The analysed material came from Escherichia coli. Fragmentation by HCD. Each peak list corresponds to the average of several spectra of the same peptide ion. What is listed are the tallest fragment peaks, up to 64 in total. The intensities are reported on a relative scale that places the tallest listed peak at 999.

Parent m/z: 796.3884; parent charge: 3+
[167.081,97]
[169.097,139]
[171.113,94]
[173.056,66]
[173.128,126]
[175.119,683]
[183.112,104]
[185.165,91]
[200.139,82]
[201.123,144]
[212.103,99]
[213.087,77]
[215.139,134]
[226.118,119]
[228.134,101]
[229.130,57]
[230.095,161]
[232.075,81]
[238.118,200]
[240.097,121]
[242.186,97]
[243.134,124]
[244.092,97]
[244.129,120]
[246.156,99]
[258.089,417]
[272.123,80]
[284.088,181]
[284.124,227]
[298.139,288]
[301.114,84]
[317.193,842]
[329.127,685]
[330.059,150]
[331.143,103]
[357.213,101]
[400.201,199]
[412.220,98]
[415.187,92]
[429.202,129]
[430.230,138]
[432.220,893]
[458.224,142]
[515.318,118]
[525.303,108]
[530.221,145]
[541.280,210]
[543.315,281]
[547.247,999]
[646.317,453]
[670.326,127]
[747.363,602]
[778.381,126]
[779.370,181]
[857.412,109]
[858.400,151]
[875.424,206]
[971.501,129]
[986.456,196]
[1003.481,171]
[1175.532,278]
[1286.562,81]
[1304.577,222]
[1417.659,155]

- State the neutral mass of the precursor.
  Result 2386.143 Da; calc: (m/z − 1.00728) × 3.

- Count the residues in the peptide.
  22 amino acid residues.

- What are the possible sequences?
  {"LKDSVPC(cam)AVIEGDQQTVN(deam)DAAR": "confident"}

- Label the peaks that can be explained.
  171.113 AV internal; 173.056 GD internal; 173.128 TV-CO internal; 175.119 y1; 183.112 TV-H2O internal; 201.123 TV internal; 215.139 IE-CO internal; 229.130 y2-NH3; 230.095 PC(cam)-CO internal; 232.075 C(cam)A internal; 242.186 b2; 243.134 IE internal; 244.092 DQ internal; 244.129 KD internal; 246.156 y2; 258.089 PC(cam) internal; 301.114 GDQ internal; 317.193 y3; 329.127 PC(cam)A internal; 331.143 C(cam)AV internal; 357.213 b3; 415.187 IEGD internal; 430.230 KDSV internal; 432.220 y4; 515.318 a5; 525.303 b5-H2O; 530.221 y5-NH3; 541.280 PC(cam)AVI internal; 543.315 b5; 547.247 y5; 646.317 y6; 670.326 PC(cam)AVIE internal; 747.363 y7; 857.412 y8-H2O; 858.400 y8-NH3; 875.424 y8; 986.456 y9-NH3; 1003.481 y9; 1175.532 y11; 1286.562 y12-H2O; 1304.577 y12; 1417.659 y13